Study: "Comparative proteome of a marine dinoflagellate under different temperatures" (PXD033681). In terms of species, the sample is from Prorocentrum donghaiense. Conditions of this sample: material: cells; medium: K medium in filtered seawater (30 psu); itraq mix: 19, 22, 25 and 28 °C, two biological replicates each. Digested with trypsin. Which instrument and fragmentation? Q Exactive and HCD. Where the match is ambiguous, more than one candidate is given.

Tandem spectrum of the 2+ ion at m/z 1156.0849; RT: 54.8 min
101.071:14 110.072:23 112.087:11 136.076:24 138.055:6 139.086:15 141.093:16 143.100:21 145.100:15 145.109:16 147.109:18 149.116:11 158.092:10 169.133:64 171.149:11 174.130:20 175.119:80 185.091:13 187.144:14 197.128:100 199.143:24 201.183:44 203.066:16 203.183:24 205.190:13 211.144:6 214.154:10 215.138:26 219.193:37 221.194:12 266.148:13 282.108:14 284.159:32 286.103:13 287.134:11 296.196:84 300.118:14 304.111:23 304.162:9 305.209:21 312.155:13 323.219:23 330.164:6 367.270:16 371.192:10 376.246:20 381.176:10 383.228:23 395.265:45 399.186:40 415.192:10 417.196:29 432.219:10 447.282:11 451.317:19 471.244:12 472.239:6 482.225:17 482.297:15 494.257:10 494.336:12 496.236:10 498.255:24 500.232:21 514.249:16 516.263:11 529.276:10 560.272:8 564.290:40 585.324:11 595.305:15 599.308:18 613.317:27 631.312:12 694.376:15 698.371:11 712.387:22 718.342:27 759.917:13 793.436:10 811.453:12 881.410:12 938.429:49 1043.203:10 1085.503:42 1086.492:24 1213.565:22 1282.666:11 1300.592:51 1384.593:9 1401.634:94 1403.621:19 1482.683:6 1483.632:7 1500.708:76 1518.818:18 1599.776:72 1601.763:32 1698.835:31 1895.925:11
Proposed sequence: LTDSPVVVVTSQFGYSAQQER
Reliability: confident
Modified residues: none
Formula: C101H159N27O35
Precursor mass error: +2.6 ppm
Intensity explained: 62%
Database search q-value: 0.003
Measured neutral mass: 2310.155 Da
Order not shown by the fragments: L1-T2
Peaks accounted for:
| m/z | ion |
|---|---|
| 175.119 | y1 |
| 304.162 | y2 |
| 432.219 | y3 |
| 560.272 | y4 |
| 631.312 | y5 |
| 718.342 | y6 |
| 881.410 | y7 |
| 938.429 | y8 |
| 1085.503 | y9 |
| 1213.565 | y10 |
| 1300.592 | y11 |
| 1401.634 | y12 |
| 1500.708 | y13 |
| 1599.776 | y14 |
| 1698.835 | y15 |
| 215.138 | b2 |
| 330.164 | b3 |
| 417.196 | b4 |
| 514.249 | b5 |
| 613.317 | b6 |
| 712.387 | b7 |
| 811.453 | b8 |
| 158.092 | y1-17 |
| 287.134 | y2-17 |
| 415.192 | y3-17 |
| 1384.593 | y12-17 |
| 1482.683 | y13-18 |
| 197.128 | b2-18 |
| 312.155 | b3-18 |
| 399.186 | b4-18 |
| 496.236 | b5-18 |
| 595.305 | b6-18 |
| 694.376 | b7-18 |
| 793.436 | b8-18 |
| 187.144 | a2 |
| 585.324 | a6 |
| 171.149 | int(VV-28) |
| 185.091 | int(SP) |
| 199.143 | int(VV) |
| 203.066 | int(DS) |
| 266.148 | int(SPV-18) |
| 282.108 | int(DSP-18) |
| 284.159 | int(SPV) |
| 286.103 | int(TDS-18) |
| 296.196 | int(PVV) |
| 300.118 | int(DSP) |
| 304.111 | int(TDS) |
| 383.228 | int(SPVV) |
| 395.265 | int(PVVV) |
| 494.336 | int(PVVVV) |
| 101.071 | imm(Q) |
| 112.087 | imm(R-17) |
| 136.076 | imm(Y) |